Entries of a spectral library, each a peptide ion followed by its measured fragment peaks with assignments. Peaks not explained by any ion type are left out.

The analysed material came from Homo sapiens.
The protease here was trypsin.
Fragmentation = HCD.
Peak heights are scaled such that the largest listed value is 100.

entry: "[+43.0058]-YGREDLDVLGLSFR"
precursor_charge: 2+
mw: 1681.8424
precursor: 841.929
ions:
  1459.754: 6  # y13-NH3
  1274.638: 4  # b11
  1263.657: 13  # y11
  1161.554: 7  # b10
  1134.617: 11  # y10
  1019.588: 22  # y9
  991.448: 9  # b8
  974.424: 4  # b8-NH3
  906.504: 13  # y8
  892.380: 21  # b7
  875.353: 15  # b7-NH3
  833.416: 100  # p-NH3++
  791.478: 42  # y7
  692.409: 13  # y6
  664.268: 12  # b5
  647.242: 9  # b5-NH3
  579.326: 14  # y5
  562.302: 3  # y5-NH3
  549.248: 3  # b4
  420.200: 5  # b3
  409.219: 7  # y3
  403.172: 4  # b3-NH3
  392.195: 9  # y3-NH3
  322.188: 5  # y2
  305.161: 8  # y2-NH3
  264.099: 3  # b2
  235.108: 3  # SF internal
  207.113: 6  # SF-CO internal
  207.077: 3  # b1
  179.082: 10  # a1
  175.119: 20  # y1
  158.093: 4  # y1-NH3
  136.076: 10  # imm(Y)
  120.081: 6  # imm(F)
Match confidence: near certain, 99%

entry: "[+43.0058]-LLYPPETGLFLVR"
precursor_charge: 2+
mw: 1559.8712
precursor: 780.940
ions:
  1291.699: 6  # y11
  1128.639: 100  # y10
  1031.588: 33  # y9
  917.526: 8  # y8-H2O 13C
  916.526: 8  # y8-H2O
  805.498: 13  # y7
  704.443: 5  # y6
  564.824: 65  # y10++
  516.300: 16  # y9++
  270.181: 53  # b2
  242.186: 7  # a2
  227.101: 6  # PE internal
  199.107: 5  # PE-CO internal
  175.119: 19  # y1
  157.097: 44  # b1
  136.076: 23  # imm(Y)
  129.102: 24  # a1
  120.081: 36  # imm(F)
Match confidence: near certain, 99%

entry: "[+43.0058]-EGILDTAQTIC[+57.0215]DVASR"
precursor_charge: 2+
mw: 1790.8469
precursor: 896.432
ions:
  1449.698: 41  # y13
  1431.684: 9  # y13-H2O
  1336.614: 63  # y12
  1318.603: 13  # y12-H2O
  1221.583: 39  # y11
  1120.538: 42  # y10
  1103.517: 4  # y10-NH3
  1067.534: 5  # b10-H2O
  1049.502: 54  # y9
  1032.476: 13  # y9-NH3
  1031.490: 9  # y9-H2O
  972.458: 6  # b9
  954.452: 11  # b9-H2O
  921.443: 55  # y8
  820.396: 32  # y7
  716.344: 9  # y13-H2O++
  707.312: 54  # y6
  672.319: 15  # b6
  654.307: 17  # b6-H2O
  611.295: 4  # y11++
  547.282: 14  # y5
  456.242: 23  # b4
  432.256: 16  # y4
  399.223: 9  # GILD internal
  343.160: 100  # b3
  342.202: 6  # ILD internal
  333.187: 33  # y3
  330.165: 8  # LDT internal
  325.150: 4  # b3-H2O
  315.165: 54  # a3
  262.150: 22  # y2
  230.077: 38  # b2
Match confidence: near certain, 99%

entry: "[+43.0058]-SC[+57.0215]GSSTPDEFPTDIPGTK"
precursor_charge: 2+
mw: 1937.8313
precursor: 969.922
ions:
  1316.637: 33  # y12
  975.515: 10  # y9
  828.447: 33  # y8
  630.352: 4  # y6
  515.319: 19  # y5
  489.199: 13  # PDEF internal
  461.205: 10  # FPTD internal
  435.130: 15  # b4
  427.219: 8  # PTDI internal
  402.234: 100  # y4
  392.124: 7  # C[+57.0215]GSS internal
  384.225: 13  # y4-H2O
  348.098: 22  # b3
  342.129: 15  # PDE internal
  314.135: 11  # TPD internal
  305.182: 6  # y3
  305.092: 15  # C[+57.0215]GS internal
  291.076: 7  # b2
  277.118: 5  # EF internal
  273.065: 9  # b2-H2O
  248.161: 5  # y2
  218.059: 7  # C[+57.0215]G internal
  213.087: 4  # PD internal
  159.076: 4  # GT internal
  147.113: 8  # y1
  133.043: 5  # imm(C(cam))
  129.102: 7  # y1-H2O
Match confidence: near certain, 99%